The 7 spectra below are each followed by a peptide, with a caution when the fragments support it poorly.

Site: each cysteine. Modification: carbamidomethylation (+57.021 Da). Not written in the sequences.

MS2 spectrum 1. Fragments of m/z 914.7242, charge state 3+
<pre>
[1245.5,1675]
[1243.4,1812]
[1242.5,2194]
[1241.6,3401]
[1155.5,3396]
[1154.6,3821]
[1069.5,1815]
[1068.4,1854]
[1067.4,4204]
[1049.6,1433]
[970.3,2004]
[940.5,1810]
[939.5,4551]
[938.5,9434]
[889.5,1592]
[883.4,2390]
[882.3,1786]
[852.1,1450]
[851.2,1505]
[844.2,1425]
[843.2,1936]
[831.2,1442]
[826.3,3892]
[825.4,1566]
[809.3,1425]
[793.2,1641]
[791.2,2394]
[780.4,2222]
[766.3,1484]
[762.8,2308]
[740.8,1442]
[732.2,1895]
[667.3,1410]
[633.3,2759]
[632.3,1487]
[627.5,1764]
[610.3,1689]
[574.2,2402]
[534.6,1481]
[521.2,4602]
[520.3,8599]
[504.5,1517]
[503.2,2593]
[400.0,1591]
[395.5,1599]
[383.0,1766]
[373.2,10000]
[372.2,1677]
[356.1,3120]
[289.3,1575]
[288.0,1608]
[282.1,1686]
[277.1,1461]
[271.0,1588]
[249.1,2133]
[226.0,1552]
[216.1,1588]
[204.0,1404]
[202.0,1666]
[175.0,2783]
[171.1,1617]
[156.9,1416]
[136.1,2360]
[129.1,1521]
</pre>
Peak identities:
175.0  y1
356.1  y3-17
373.2  y3
503.2  y4-17
520.3  y4
633.3  y5
780.4  y6
809.3  b7-17
826.3  b7
938.5  y8
939.5  y8 M+1
970.3  a9
1067.4  b10-18 or y9
1154.6  y10
1155.5  y10 M+1
1241.6  y11
1242.5  y11 M+1
Hits:
#1 QGS[+79.9663]RESTDGSTNSNSSEGTFIFPTR (possible)
#2 QGSRES[+79.9663]TDGSTNSNSSEGTFIFPTR (unlikely)
#3 QGSRESTDGS[+79.9663]TNSNSSEGTFIFPTR (unlikely)
Species: Rattus norvegicus

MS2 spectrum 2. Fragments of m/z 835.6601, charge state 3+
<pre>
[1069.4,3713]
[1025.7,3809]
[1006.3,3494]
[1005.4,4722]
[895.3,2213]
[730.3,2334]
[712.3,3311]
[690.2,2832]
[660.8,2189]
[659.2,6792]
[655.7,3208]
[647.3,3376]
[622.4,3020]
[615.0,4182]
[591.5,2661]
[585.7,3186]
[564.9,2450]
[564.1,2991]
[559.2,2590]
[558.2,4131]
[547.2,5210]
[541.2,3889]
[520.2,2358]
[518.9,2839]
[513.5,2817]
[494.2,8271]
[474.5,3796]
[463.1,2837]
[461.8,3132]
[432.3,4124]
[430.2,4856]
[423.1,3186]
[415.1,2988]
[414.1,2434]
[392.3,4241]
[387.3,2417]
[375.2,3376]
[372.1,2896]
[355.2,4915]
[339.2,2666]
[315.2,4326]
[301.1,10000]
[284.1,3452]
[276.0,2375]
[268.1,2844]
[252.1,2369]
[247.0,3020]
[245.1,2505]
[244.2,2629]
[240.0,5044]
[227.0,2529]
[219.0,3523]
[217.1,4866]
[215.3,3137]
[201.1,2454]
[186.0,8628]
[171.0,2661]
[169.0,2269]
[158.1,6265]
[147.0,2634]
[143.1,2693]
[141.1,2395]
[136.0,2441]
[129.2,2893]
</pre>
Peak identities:
129.2  y1-18
147.0  y1
158.1  a2
169.0  b2-17
186.0  b2
276.0  y2
301.1  b3
414.1  b4-18
415.1  b4-17
423.1  y3
432.3  b4
494.2  y4
622.4  y5
1069.4  y9
Hits:
#1 NADMSEDMQQDAVDCATQAM[+15.9949]EK with an M+1 precursor (probable)
Matched intensity: 27% | Species: Rattus norvegicus

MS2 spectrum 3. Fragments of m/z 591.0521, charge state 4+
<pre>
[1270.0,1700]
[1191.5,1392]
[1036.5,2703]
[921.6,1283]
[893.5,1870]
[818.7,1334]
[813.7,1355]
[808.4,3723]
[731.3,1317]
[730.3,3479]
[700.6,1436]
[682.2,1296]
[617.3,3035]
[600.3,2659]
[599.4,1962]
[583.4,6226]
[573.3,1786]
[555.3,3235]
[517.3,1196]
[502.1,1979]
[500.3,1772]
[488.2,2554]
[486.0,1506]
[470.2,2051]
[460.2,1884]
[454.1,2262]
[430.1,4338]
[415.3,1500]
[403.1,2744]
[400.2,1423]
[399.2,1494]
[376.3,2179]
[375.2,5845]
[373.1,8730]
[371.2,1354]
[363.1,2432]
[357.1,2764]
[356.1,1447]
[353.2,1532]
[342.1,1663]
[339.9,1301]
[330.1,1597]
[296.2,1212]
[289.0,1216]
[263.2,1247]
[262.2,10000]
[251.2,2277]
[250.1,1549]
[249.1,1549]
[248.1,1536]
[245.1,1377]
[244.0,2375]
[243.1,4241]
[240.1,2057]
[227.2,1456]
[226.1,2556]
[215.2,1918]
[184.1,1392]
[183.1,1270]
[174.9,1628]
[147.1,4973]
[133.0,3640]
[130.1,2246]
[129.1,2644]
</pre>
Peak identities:
147.1  y1
240.1  b2-18
262.2  y2
353.2  b3-18
371.2  b3
375.2  y3
415.3  y7^2+
488.2  y4
500.3  b4
617.3  y5
682.2  b6-18
730.3  y6
731.3  y6 M+1
1191.5  y10
Hits:
#1 EKIEAELQDICSDVLELLDK with an M+1 precursor (probable)
Matched intensity: 27% | Species: Rattus norvegicus

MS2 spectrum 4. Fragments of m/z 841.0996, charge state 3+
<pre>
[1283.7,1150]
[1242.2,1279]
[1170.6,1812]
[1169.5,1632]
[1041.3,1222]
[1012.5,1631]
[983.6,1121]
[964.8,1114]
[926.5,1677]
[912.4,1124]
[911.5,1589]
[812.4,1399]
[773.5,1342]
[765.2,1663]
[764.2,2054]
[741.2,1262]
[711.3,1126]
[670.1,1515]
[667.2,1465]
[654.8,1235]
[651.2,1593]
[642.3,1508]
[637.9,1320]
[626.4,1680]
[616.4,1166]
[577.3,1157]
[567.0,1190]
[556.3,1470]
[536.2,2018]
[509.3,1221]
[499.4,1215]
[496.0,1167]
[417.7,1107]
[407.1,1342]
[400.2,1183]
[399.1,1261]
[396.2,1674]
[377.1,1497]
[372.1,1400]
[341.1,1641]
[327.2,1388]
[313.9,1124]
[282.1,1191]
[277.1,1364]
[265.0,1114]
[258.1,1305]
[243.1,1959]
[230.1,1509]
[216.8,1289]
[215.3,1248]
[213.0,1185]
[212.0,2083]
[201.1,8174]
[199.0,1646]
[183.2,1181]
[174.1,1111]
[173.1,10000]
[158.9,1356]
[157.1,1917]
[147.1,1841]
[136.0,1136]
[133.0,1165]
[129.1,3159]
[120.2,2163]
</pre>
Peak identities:
129.1  y1-18
147.1  y1
173.1  a2
201.1  b2
258.1  y2-17
313.9  b3
536.2  y4
577.3  b6-18
651.2  y5
741.2  b13^2+
764.2  y6
911.5  y7
912.4  y7 M+1
926.5  b16-18^2+
1169.5  y9
Hits:
#1 SLLPSPNQCQLLEEFLDNFKK with an M+1 precursor (likely)
#2 SLLPSPNQCQLLEEFLDN[+0.9840]FKK (unlikely)
Species: Rattus norvegicus

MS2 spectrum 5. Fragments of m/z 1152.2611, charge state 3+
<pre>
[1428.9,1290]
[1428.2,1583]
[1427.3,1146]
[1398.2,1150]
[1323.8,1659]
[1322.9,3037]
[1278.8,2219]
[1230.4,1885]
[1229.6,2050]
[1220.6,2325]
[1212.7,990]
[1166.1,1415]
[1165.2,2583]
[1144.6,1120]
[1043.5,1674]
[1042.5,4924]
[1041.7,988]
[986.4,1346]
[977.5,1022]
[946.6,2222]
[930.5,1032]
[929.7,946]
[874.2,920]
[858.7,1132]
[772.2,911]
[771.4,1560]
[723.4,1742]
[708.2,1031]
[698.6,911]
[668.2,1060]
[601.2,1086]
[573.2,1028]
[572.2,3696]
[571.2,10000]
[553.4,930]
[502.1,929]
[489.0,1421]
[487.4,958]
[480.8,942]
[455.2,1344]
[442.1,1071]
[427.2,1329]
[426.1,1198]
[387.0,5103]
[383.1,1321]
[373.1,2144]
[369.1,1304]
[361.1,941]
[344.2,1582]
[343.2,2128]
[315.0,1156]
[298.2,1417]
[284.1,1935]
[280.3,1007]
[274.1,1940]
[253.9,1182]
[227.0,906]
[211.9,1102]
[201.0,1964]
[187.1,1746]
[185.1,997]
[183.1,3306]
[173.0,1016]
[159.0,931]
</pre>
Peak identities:
159.0  W immonium
173.0  a2
183.1  b2-18
201.0  b2
343.2  y2-18
361.1  y2
369.1  b4-18
387.0  b4
571.2  y4
572.2  y4 M+1
601.2  b6
668.2  y5-18
929.7  y16^2+
986.4  b19^2+ or y17^2+
1042.5  y18^2+
1229.6  y21^2+
1322.9  y23^2+
1428.2  y25^2+
Hits:
#1 LSADVDPLSVQMDLLSLSSQ[+0.9840]TPSLNRDPIWR (unlikely)
#2 LSADVDPLSVQMDLLSLSSQTPSLNRDPIWR with an M+1 precursor (unlikely)
#3 LSADVDPLSVQMDLLSLSSQTPSLN[+0.9840]RDPIWR (unlikely)

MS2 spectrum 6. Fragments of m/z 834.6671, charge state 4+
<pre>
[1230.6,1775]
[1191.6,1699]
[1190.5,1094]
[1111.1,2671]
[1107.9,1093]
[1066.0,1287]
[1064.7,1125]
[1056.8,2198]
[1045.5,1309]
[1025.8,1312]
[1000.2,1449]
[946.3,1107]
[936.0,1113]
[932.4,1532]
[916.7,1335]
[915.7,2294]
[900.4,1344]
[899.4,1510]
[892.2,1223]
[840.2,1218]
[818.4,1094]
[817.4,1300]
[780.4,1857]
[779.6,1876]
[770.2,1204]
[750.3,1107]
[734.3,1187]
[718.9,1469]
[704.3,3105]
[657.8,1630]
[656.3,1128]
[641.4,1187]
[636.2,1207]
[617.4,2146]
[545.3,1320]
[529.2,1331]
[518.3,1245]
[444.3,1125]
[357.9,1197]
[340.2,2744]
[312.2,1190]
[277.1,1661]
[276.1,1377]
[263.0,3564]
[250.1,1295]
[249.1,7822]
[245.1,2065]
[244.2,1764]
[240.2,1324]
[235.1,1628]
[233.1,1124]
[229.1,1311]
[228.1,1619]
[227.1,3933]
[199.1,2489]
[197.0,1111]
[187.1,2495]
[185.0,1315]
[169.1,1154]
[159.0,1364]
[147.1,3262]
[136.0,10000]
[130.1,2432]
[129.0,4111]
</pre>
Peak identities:
129.0  y1-18
136.0  Y immonium
147.1  y1
249.1  a2
276.1  y2
277.1  b2
518.3  y4
617.4  y5
704.3  y6
750.3  y13^2+
817.4  y7
1190.5  y10 or b10
Hits:
#1 YLPELMAEKDSLDPSFTHAMQ[+0.9840]LLSVEIEK (possible)
#2 YLPELMAEKDSLDPSFTHAMQLLSVEIEK with an M+1 precursor (unlikely)
Species: Rattus norvegicus

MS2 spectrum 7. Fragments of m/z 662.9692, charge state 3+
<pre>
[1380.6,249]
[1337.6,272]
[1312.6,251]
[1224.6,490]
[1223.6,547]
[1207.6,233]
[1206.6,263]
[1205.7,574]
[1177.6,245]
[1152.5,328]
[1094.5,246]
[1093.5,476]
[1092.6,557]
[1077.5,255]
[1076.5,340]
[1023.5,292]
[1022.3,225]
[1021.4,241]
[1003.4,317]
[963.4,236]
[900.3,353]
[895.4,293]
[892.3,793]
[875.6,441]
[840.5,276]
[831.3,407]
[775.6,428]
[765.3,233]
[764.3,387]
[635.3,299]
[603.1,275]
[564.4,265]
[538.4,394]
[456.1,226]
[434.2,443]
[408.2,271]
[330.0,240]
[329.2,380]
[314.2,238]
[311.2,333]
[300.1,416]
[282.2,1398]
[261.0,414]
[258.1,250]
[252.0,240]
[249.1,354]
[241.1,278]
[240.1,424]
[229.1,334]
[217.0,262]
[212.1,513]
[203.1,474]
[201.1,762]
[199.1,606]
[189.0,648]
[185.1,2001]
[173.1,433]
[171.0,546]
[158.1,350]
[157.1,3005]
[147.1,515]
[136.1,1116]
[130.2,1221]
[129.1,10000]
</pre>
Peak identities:
129.1  y1-18
136.1  Y immonium
147.1  y1
261.0  b2
282.2  y5^2+
329.2  y3-18
434.2  y4
635.3  b5-18
764.3  b6-17
765.3  b6-17 M+1
963.4  y8
1023.5  b8
1092.6  y9
1093.5  y9 M+1
1152.5  b9
1205.7  y10
1206.6  y10 M+1
Hits:
#1 EMYDNQLEEDRESSIK with an M+1 precursor (probable)
Matched intensity: 45% | Species: Rattus norvegicus

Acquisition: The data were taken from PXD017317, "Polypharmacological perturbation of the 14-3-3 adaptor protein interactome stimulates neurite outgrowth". Species sampled: Rattus norvegicus. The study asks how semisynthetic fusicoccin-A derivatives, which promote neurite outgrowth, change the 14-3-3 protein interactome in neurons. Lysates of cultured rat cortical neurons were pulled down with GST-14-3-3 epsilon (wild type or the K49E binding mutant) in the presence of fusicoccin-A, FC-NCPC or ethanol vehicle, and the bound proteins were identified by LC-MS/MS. Cleavage enzyme: trypsin. The mass spectrometer was Orbitrap Fusion. Fragment tolerance: 0.5 m/z.